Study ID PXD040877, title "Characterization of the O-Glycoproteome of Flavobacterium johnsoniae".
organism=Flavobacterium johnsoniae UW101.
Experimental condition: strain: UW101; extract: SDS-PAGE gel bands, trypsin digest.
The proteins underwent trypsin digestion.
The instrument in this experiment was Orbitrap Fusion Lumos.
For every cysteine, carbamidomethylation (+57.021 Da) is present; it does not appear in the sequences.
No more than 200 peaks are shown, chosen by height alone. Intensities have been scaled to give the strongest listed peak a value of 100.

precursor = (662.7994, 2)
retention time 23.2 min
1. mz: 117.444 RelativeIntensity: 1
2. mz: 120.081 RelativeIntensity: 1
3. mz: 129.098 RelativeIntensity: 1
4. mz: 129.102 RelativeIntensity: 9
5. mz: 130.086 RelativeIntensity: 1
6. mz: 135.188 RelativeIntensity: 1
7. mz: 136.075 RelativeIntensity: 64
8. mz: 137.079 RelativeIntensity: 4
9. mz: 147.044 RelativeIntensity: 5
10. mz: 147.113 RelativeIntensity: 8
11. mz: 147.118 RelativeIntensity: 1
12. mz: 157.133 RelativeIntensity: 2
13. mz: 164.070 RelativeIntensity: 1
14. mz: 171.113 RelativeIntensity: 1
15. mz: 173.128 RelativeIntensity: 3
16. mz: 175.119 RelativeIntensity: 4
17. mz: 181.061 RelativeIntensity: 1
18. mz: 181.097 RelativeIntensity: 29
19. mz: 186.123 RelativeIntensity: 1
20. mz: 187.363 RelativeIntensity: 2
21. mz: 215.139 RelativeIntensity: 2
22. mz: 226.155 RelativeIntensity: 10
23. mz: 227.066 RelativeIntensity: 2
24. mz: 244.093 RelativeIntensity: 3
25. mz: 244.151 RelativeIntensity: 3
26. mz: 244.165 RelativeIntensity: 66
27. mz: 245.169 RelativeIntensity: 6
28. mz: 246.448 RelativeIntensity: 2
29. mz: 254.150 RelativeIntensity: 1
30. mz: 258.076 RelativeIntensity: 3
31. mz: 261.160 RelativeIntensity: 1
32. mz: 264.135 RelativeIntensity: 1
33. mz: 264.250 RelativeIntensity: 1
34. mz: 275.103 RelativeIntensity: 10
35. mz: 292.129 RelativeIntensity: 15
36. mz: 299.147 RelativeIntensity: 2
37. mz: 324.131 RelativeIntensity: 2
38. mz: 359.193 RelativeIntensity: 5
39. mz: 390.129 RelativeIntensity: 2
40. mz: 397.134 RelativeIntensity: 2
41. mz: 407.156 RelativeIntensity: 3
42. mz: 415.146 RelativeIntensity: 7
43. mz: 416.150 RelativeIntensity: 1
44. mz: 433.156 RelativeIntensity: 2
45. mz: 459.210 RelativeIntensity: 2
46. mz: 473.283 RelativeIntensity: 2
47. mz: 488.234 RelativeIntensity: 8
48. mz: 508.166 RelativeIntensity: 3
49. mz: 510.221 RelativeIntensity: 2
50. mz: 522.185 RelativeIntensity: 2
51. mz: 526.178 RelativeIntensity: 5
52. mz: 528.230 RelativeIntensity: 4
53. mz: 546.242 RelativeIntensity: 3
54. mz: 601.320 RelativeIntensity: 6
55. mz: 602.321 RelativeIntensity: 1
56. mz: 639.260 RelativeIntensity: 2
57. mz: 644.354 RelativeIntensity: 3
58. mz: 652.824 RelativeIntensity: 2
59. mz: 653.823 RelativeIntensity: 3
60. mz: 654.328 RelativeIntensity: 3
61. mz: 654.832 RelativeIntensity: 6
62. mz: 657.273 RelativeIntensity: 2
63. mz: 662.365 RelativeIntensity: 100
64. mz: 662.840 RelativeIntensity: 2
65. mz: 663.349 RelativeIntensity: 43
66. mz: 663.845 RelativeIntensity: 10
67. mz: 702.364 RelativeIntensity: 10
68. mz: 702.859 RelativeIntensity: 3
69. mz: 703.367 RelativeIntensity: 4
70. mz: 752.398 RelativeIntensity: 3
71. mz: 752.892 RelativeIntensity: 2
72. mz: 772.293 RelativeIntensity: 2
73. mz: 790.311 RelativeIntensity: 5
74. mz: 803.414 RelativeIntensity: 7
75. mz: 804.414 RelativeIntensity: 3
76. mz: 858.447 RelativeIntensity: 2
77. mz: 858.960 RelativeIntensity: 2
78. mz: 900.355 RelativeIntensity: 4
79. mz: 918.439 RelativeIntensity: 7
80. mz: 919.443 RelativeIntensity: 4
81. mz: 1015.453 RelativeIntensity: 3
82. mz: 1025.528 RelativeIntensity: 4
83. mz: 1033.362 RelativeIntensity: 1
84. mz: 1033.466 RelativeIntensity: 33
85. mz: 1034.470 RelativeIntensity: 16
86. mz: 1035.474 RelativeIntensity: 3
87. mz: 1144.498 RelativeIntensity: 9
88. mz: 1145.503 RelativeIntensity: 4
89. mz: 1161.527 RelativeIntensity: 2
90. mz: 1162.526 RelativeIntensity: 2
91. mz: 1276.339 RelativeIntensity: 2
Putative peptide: YQDDTTIEDPK, 0.99
Error: +0.9 ppm; Intensity explained: 53%; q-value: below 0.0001; Source protein: Uncharacterized protein (Fjoh_0040, A5FNY5); Neutral mass: 1323.584 Da; Residues whose order the peaks leave open: none
Ion assignments: y1-H2O at 129.10, y1-NH3 at 130.09, Imm-Y at 136.08, Imm-Y isotope at 137.08, y1 at 147.11, int TI at 215.14, y2-H2O at 226.16, int QD at 244.09, y2 at 244.17, y2 isotope at 245.17, a2 at 264.14, b2-NH3 at 275.10, b2 at 292.13, y3 at 359.19, b3-NH3 at 390.13, b3 at 407.16, int DDTT at 433.16, int TIED at 459.21, y4 at 488.23, b4 at 522.19, y5 at 601.32, y5 isotope at 602.32, y6 at 702.36, y6 isotope at 703.37, y7 at 803.41, y7 isotope at 804.41, y8 at 918.44, y8 isotope at 919.44, y9-H2O at 1015.45, y9 at 1033.47, y9 isotope at 1034.47, y9 2nd isotope at 1035.47, y10-NH3 at 1144.50, y10-NH3 isotope at 1145.50, y10 at 1161.53, y10 isotope at 1162.53